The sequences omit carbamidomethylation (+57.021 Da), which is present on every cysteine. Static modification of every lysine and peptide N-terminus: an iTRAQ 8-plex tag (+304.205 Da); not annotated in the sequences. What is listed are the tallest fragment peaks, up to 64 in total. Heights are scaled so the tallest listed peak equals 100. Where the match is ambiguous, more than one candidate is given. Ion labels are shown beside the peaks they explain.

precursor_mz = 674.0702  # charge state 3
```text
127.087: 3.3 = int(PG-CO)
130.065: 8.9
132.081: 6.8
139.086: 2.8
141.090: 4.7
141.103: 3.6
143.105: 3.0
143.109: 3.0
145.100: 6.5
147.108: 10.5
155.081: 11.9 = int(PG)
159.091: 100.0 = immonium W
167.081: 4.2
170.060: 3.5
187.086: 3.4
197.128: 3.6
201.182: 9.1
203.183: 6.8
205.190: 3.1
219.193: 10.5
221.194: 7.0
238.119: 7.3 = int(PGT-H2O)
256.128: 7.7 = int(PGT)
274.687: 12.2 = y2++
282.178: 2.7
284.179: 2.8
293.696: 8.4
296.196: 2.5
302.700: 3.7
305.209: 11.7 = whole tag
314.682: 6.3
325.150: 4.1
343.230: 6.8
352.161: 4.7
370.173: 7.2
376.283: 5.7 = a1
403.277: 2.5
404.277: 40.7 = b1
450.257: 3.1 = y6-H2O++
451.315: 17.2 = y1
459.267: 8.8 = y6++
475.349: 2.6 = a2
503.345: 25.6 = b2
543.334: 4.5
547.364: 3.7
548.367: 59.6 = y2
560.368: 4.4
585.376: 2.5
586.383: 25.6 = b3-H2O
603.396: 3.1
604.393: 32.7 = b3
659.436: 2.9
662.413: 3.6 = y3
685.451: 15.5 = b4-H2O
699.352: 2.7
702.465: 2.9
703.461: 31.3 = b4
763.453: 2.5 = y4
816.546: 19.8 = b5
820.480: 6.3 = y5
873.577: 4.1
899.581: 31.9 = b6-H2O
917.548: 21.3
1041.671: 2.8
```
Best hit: VVTVLTWPGTNPK
How sure: 99%
Mods: only the fixed ones | Monoisotopic mass: 2019.1978 Da | Error: -4.5 ppm | Matched intensity: 70% | Backbone bonds with an ion: 11 of 12 | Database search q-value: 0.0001 | Stretches of unproven order: T6-W7

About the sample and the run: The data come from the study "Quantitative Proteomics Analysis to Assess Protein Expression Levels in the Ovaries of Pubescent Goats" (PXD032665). The sample is from Capra hircus. Conditions of this sample: strain: Anhui white goat; material: ovary; itraq mix: prepubertal and pubertal ovaries. Cleaved with trypsin. Mass spectrometer used: Q Exactive HF.